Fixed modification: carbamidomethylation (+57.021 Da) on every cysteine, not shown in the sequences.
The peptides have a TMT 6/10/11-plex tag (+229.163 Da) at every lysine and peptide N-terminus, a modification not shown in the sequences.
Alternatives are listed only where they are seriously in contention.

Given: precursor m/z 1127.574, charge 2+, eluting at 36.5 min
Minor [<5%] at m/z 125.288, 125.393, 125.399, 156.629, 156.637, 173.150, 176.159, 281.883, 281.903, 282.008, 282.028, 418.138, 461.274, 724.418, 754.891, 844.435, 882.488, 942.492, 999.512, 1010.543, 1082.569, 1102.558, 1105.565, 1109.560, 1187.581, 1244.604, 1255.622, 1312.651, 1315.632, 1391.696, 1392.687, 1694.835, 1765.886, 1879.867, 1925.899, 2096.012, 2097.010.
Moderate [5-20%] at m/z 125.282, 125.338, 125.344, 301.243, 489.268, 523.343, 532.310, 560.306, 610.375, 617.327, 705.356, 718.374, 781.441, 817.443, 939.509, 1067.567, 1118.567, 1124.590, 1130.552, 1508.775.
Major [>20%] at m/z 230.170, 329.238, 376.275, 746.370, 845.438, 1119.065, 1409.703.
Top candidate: VCAGEVPGMGGAGTGNSFK, probability 99%
Modified residues: only the fixed ones | Theoretical neutral mass: 2253.1288 Da | Intensity explained: 90% | Cleavages seen: 18 of 18 | Neutral mass: 2253.133 Da | Residues whose order the peaks leave open: none
What each peak is: [(230.170, "whole tag"), (301.243, "a1"), (329.238, "b1"), (376.275, "y1"), (418.138, "int(CAGE)"), (461.274, "a2"), (489.268, "b2"), (523.343, "y2"), (532.310, "a3"), (560.306, "b3"), (610.375, "y3"), (617.327, "b4"), (705.356, "y13^2"), (718.374, "a5"), (724.418, "y4"), (746.370, "b5"), (754.891, "y14^2"), (781.441, "y5"), (817.443, "a6"), (845.438, "b6"), (882.488, "y6"), (939.509, "y7"), (942.492, "b7"), (999.512, "b8"), (1010.543, "y8"), (1067.567, "y9"), (1102.558, "a9"), (1118.567, "prec-H2O^2"), (1119.065, "prec-NH3^2"), (1124.590, "y10"), (1130.552, "b9"), (1187.581, "b10"), (1244.604, "b11"), (1255.622, "y11"), (1312.651, "y12"), (1315.632, "b12"), (1391.696, "y13-H2O"), (1392.687, "y13-NH3"), (1409.703, "y13"), (1508.775, "y14"), (1694.835, "y16"), (1765.886, "y17"), (1925.899, "y18")]

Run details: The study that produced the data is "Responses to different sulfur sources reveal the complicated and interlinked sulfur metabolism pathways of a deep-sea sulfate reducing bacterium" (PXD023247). The sample analysed here came from Oceanidesulfovibrio marinus. Digestion of the proteins employed trypsin. Mass spectrometer: Q Exactive Plus. Fragmentation method: HCD.